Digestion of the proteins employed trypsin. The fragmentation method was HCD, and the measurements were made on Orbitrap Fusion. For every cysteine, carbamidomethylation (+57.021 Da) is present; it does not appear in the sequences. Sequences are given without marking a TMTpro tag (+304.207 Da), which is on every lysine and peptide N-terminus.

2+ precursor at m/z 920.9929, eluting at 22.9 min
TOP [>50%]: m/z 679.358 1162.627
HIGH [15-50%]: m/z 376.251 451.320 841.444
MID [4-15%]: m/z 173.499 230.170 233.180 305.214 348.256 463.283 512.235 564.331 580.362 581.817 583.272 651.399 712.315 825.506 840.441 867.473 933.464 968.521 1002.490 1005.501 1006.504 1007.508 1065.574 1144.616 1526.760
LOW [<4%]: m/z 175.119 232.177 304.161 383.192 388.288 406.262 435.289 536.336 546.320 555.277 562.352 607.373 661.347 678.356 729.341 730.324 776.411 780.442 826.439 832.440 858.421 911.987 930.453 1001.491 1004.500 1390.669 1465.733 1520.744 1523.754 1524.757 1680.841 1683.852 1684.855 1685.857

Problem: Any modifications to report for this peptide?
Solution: The answer is no.

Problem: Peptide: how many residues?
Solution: It contains 12 residues.

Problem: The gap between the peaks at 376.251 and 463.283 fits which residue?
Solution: With a residue mass of 87.032, serine (S) matches the gap of 87.032.

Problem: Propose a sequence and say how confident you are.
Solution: {"ASTDPPTSEAEK": 0.99}

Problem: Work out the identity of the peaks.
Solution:
679.358 → b4
1162.627 → y8
376.251 → b1
451.320 → y1
305.214 → cleaved tag
1065.574 → y7
651.399 → y3
580.362 → y2
463.283 → b2
581.817 → y8(2+)
348.256 → a1
1144.616 → y8-H2O
867.473 → y5
564.331 → b3
583.272 → int(PPTSEA)
512.235 → int(PPTSE)
968.521 → y6
780.442 → y4
661.347 → b4-H2O
911.987 → precursor-H2O(2+)
546.320 → b3-H2O
536.336 → a3
435.289 → a2
562.352 → y2-H2O
383.192 → int(PPTS)
776.411 → b5
1465.733 → y11
1390.669 → b11

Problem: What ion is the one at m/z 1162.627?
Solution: m/z 1162.627 is y8: the last 8 residues (PPTSEAEK), charge 1+.